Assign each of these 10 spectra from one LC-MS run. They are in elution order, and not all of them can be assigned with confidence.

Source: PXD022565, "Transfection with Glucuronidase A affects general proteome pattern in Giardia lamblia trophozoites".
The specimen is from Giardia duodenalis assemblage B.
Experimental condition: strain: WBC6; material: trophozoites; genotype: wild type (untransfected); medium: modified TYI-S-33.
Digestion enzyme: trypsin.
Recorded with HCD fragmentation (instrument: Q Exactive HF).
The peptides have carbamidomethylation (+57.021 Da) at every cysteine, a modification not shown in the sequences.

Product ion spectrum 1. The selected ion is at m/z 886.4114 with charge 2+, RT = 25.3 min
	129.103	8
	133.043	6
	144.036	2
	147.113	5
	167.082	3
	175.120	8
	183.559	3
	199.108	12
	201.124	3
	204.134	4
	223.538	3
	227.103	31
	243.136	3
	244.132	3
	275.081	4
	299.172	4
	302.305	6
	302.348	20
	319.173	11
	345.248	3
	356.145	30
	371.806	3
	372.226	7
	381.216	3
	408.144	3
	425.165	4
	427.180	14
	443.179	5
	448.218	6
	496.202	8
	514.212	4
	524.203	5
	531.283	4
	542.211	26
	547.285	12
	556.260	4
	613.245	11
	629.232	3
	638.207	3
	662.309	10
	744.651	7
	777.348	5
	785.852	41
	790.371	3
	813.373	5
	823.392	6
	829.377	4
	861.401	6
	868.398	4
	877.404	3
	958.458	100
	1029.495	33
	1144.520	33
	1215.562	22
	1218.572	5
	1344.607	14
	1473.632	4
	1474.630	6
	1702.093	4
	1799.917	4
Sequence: LSPEEADAPAQDVEGSR picked at isotope +1, 0.99
Fragment ions:
175.120 → y1
199.108 → int PE-CO
201.124 → b2
227.103 → int PE
319.173 → y3
356.145 → int PEE
427.180 → int PEEA
443.179 → int SPEE
448.218 → y4
542.211 → int PEEAD
547.285 → y5
556.260 → b5
613.245 → int PEEADA
662.309 → y6
777.348 → y15-NH3^2
785.852 → y15^2
790.371 → y7
813.373 → b8
829.377 → y16^2
861.401 → y8
877.404 → precursor-NH3^2
958.458 → y9
1029.495 → y10
1144.520 → y11
1215.562 → y12
1344.607 → y13
1473.632 → y14
1474.630 → y14+i

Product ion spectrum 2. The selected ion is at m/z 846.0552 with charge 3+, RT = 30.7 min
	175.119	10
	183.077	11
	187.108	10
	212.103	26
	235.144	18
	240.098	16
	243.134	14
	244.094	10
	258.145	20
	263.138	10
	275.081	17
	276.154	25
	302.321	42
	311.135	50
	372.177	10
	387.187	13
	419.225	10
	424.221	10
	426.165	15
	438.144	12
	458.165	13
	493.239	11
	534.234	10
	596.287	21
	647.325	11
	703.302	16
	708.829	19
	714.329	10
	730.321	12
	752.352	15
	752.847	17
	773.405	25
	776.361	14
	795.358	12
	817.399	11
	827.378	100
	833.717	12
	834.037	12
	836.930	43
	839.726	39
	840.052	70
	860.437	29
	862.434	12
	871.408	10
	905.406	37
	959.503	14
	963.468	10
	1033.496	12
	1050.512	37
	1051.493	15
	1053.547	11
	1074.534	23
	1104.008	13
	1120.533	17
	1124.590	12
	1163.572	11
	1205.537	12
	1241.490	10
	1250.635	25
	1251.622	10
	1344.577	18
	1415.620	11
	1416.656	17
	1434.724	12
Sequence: EAQDWLRDNTDASKEEIEEEK picked at isotope +1, 0.90
Fragment ions:
183.077 → b2-H2O
258.145 → y2-H2O
276.154 → y2
311.135 → b3-H2O
372.177 → int EEI
387.187 → y3-H2O
426.165 → b4-H2O
534.234 → y4
596.287 → y10^2
647.325 → y5
752.352 → y13-H2O^2
752.847 → y13-NH3^2
776.361 → y6
839.726 → precursor-H2O^3
840.052 → precursor-NH3^3
871.408 → b15-H2O^2
905.406 → y7
1033.496 → y8
1104.008 → y18^2
1120.533 → y9
1344.577 → b11
1415.620 → b12

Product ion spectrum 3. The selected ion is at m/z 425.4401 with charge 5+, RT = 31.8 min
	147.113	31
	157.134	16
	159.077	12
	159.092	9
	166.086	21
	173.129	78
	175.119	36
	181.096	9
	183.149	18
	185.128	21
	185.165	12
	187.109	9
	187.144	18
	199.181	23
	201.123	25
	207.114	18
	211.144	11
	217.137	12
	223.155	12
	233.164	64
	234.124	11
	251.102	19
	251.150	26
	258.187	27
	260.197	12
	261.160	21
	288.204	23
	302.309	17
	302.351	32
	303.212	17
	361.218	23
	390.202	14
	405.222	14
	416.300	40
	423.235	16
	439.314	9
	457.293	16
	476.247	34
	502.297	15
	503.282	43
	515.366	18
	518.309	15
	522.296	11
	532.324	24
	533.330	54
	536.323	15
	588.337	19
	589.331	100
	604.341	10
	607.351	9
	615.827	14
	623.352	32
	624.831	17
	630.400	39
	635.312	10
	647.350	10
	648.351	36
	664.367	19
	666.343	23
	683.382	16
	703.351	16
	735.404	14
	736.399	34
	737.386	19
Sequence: IPPTLSKDHLTGTMDVIRK picked at isotope +1, 0.65; else other, 0.35
Fragment ions:
147.113 → y1
183.149 → a2
211.144 → b2
258.187 → y4^2
303.212 → y2
416.300 → y3
423.235 → y7-NH3^2
515.366 → y4
630.400 → y5

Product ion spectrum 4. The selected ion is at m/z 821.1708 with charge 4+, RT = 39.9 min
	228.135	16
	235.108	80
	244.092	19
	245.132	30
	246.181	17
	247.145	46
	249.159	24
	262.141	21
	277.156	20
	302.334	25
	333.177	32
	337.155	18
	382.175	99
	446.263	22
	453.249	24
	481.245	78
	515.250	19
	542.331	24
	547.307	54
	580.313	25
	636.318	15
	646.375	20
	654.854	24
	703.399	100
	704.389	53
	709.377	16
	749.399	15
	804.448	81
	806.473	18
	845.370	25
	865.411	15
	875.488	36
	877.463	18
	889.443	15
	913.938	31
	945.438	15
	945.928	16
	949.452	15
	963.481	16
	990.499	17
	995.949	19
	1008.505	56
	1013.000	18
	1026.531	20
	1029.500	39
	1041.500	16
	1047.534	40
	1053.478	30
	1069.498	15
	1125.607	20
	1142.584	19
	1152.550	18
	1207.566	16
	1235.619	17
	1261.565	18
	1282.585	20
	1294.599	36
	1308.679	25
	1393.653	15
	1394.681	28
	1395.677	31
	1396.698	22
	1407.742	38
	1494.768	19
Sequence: AYFVVPEVDRKPTGQTVVSCGDATGVTLADK picked at isotope +1, 0.98
Fragment ions:
235.108 → b2
244.092 → int GDA
247.145 → int FV
262.141 → y2
333.177 → y3
382.175 → b3
446.263 → y4
453.249 → a4
481.245 → b4
547.307 → y5
580.313 → b5
646.375 → y6
703.399 → y7
804.448 → y8
875.488 → y9
990.499 → y10
1047.534 → y11
1207.566 → y12
1294.599 → y13
1393.653 → y14

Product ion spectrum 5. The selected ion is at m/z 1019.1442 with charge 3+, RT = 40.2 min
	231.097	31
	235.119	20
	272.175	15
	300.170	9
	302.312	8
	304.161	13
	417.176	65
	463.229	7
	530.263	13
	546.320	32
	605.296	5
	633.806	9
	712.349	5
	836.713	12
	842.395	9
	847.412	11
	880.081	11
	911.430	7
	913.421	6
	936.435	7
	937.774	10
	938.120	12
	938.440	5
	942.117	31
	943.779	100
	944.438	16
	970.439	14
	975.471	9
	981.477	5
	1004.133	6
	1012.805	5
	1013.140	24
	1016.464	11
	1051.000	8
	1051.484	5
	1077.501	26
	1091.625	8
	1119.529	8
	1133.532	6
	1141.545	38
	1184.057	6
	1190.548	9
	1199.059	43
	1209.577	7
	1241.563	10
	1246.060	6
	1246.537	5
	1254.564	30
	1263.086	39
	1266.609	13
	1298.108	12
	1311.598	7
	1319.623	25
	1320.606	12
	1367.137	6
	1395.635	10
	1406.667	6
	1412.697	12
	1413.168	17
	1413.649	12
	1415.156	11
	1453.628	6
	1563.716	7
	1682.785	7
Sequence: TEWIQDKDVNNCQGCDTAFTLLNRR picked at isotope +1, 0.90
Fragment ions:
231.097 → b2
272.175 → int WI-CO
300.170 → int WI
417.176 → b3
530.263 → b4
546.320 → y9^2
712.349 → y12^2
847.412 → y14-H2O^2
880.081 → y22^3
913.421 → y15^2
942.117 → y23^3
970.439 → y16^2
1012.805 → precursor-H2O^3
1013.140 → precursor-NH3^3
1016.464 → b8
1077.501 → y18^2
1091.625 → y9
1141.545 → y19^2
1190.548 → y20-NH3^2
1199.059 → y20^2
1254.564 → y21-NH3^2
1263.086 → y21^2
1319.623 → y22^2
1406.667 → y12-NH3

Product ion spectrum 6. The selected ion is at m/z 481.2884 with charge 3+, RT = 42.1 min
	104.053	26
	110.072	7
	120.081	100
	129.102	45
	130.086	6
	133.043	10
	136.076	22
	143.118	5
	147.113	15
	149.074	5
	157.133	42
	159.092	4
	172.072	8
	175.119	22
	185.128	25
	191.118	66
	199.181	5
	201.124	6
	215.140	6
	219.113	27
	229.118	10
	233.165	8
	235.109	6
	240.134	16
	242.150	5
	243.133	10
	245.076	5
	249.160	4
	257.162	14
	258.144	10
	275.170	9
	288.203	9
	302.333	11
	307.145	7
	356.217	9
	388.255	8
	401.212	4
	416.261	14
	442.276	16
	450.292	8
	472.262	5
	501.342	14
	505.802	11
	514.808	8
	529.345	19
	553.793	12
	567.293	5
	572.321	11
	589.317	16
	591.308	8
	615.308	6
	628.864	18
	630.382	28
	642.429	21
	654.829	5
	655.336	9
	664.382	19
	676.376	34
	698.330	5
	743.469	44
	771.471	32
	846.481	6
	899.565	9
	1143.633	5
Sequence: LALDEKELLQLR picked at isotope +1, 0.99
Fragment ions:
157.133 → a2
175.119 → y1
185.128 → b2
288.203 → y2
356.217 → int ELL
416.261 → y3
450.292 → y7^2
505.802 → y8-H2O^2
514.808 → y8^2
529.345 → y4
572.321 → y9^2
628.864 → y10^2
642.429 → y5
664.382 → y11^2
771.471 → y6
899.565 → y7
1143.633 → y9

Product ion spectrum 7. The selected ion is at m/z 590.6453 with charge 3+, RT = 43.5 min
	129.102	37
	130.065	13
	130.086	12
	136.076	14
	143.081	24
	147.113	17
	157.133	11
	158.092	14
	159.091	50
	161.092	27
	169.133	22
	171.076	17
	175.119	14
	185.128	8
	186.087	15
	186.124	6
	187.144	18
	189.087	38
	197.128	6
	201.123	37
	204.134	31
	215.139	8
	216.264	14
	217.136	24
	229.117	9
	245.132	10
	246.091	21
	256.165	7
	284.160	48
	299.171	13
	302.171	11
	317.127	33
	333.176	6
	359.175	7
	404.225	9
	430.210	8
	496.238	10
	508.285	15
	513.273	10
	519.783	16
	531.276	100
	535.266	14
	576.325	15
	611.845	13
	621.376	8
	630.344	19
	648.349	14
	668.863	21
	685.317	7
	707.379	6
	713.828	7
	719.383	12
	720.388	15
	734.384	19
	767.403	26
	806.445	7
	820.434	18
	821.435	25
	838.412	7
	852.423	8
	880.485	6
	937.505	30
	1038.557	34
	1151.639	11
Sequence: STIMNALTGIHVPTEGK picked at isotope +1, 0.99
Fragment ions:
129.102 → y1-H2O
130.086 → y1-NH3
147.113 → y1
157.133 → int AL-CO
158.092 → int NA-CO
161.092 → a2
169.133 → int VP-CO
171.076 → b2-H2O
185.128 → int AL
186.087 → int NA
186.124 → y2-H2O
187.144 → int TI-CO
189.087 → b2
197.128 → int VP
204.134 → y2
215.139 → int TI
217.136 → int IM-CO
245.132 → int IM
246.091 → int MN
284.160 → b3-H2O
299.171 → int NAL
302.171 → b3
317.127 → int MNA
333.176 → y3
359.175 → int IMN
430.210 → int IMNA
519.783 → y10^2
531.276 → y5
576.325 → y11^2
611.845 → y12^2
630.344 → y6
668.863 → y13^2
734.384 → y14^2
767.403 → y7
880.485 → y8
937.505 → y9
1038.557 → y10
1151.639 → y11

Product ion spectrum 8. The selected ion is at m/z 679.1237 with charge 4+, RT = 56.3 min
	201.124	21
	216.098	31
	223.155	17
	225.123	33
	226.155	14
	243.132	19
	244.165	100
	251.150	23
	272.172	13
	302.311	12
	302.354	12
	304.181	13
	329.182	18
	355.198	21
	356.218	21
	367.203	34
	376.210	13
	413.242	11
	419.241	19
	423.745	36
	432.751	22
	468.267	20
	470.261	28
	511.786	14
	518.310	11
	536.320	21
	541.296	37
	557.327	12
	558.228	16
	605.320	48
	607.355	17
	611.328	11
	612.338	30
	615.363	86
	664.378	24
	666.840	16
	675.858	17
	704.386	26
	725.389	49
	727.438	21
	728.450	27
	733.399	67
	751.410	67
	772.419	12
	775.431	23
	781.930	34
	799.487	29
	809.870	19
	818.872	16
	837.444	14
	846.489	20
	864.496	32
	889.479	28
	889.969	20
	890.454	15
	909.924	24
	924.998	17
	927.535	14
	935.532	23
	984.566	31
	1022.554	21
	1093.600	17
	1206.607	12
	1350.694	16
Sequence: HIATLAGSLASQLVEQASAHGIAIEPK picked at isotope +1, 0.99
Fragment ions:
201.124 → int SL
216.098 → int SQ
223.155 → a2
225.123 → int IE-H2O
226.155 → y2-H2O
243.132 → int IE
244.165 → y2
251.150 → b2
304.181 → b6^2
329.182 → int SQL
355.198 → y3-H2O
367.203 → b8-H2O^2
376.210 → b8^2
423.745 → b9-H2O^2
432.751 → b9^2
468.267 → b10^2
470.261 → int QLVE
511.786 → b11^2
518.310 → b5-H2O
536.320 → b5
557.327 → y5
607.355 → b6
611.328 → y12^2
664.378 → b7
666.840 → y13-H2O^2
675.858 → y13^2
725.389 → y14^2
727.438 → y7
733.399 → b8-H2O
751.410 → b8
781.930 → y15^2
837.444 → b17-NH3^2
846.489 → b9-H2O
864.496 → b9
889.479 → b18^2
924.998 → b19^2
935.532 → b10
1022.554 → b11
1093.600 → y11
1350.694 → y13

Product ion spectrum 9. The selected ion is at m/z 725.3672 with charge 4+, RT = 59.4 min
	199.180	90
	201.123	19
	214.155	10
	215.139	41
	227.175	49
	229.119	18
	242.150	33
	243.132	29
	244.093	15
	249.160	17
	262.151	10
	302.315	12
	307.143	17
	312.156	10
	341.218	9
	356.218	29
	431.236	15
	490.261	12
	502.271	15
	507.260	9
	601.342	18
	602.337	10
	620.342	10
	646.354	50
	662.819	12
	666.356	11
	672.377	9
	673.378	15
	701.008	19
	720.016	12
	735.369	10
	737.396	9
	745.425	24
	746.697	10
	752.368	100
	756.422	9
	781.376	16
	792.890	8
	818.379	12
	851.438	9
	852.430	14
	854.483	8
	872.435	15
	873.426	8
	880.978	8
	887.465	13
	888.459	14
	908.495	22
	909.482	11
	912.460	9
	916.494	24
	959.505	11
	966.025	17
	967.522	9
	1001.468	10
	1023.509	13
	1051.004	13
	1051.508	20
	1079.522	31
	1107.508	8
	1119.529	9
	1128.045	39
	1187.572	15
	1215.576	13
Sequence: IIELSSPGPYQQFIHSVEHDLSLCK picked at isotope +1, 0.99
Fragment ions:
199.180 → a2
201.123 → int LS
215.139 → int IE-CO
227.175 → b2
229.119 → int VE
243.132 → int IE
307.143 → y2
356.218 → b3
507.260 → y4
602.337 → y5-H2O
620.342 → y5
662.819 → y11^2
701.008 → y17^3
720.016 → y18^3
735.369 → y6
752.368 → y19^3
781.376 → y20^3
792.890 → y13^2
872.435 → y7
1001.468 → y8
1051.004 → y17^2
1051.508 → y17^2+i
1079.522 → y18^2
1119.529 → y19-NH3^2
1128.045 → y19^2
1187.572 → y10

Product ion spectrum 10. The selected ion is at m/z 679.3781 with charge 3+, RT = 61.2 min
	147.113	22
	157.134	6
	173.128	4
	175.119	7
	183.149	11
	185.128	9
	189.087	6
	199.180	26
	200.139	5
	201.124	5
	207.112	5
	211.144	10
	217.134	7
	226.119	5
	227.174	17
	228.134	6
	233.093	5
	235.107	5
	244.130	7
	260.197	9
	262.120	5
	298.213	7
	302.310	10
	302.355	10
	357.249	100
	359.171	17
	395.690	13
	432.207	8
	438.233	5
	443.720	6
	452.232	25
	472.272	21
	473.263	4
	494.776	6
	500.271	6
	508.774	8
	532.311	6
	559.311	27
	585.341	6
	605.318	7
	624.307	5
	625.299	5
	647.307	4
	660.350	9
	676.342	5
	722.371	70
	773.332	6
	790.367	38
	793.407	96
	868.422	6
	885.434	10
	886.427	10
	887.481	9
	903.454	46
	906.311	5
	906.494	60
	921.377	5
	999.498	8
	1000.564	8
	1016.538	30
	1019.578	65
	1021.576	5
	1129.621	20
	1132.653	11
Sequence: DKSTPFNLILLAYSDPLK picked at isotope +1, 0.99
Fragment ions:
147.113 → y1
157.134 → int LA-CO
183.149 → int PL-CO
185.128 → int LA
189.087 → int ST
199.180 → int LI-CO
200.139 → int NL-CO
207.112 → int AY-CO
211.144 → int PL
226.119 → b2-H2O
227.174 → int LI
228.134 → int NL
235.107 → int AY
244.130 → b2
260.197 → y2
262.120 → int FN
298.213 → int LLA
357.249 → y3
359.171 → int PFN
395.690 → b7^2
432.207 → b4
443.720 → b8-NH3^2
452.232 → b8^2
472.272 → y4
508.774 → b9^2
559.311 → y5
585.341 → int PFNLI
722.371 → y6
790.367 → b7
793.407 → y7
885.434 → b8-H2O
886.427 → b8-NH3
887.481 → y16-H2O^2
903.454 → b8
906.494 → y8
1016.538 → b9
1019.578 → y9
1129.621 → b10
1132.653 → y10